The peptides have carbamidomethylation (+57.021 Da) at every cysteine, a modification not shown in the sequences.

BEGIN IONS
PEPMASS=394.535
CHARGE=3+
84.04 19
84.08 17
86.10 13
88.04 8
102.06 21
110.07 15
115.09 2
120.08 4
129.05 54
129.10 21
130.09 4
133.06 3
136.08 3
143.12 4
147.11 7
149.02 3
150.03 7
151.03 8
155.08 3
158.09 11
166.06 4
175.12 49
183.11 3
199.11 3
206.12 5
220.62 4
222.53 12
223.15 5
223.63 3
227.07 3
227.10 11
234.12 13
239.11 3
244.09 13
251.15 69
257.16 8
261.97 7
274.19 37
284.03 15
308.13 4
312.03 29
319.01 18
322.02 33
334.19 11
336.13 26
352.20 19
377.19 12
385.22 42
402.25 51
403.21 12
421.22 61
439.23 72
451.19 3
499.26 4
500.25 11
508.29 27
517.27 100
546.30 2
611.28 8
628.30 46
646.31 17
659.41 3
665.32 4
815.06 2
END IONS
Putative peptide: LHTSPEDQVR 99%
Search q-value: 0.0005; Measured neutral mass: 1180.583 Da; Order not fixed by the main ion series: L1-H2
What each peak is: 84.04 imm. E-H2O, 86.10 imm. L/I, 88.04 imm. D, 102.06 imm. E, 110.07 imm. H, 158.09 y1-NH3, 175.12 y1, 199.11 internal PE-CO, 223.15 a2, 227.10 internal PE, 239.11 internal HT, 244.09 internal DQ, 251.15 b2, 257.16 y2-NH3, 274.19 y2, 334.19 b3-H2O, 352.20 b3, 385.22 y3-NH3, 402.25 y3, 421.22 b4-H2O, 439.23 b4, 499.26 y4-H2O, 500.25 y4-NH3, 517.27 y4, 628.30 y5-H2O, 646.31 y5, 665.32 b6

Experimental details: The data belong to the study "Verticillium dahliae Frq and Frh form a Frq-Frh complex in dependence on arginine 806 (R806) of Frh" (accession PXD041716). Species sampled: Verticillium dahliae JR2. Conditions of this sample: strain: JR2; material: mycelium; medium: simulated xylem medium; time: 2 days; extract: GFP pull-down eluate. The proteins were cleaved with trypsin. Analysis was carried out on Q Exactive HF. The peak lists were processed by MaxQuant, which moves fragments of known charge to their 1+ m/z.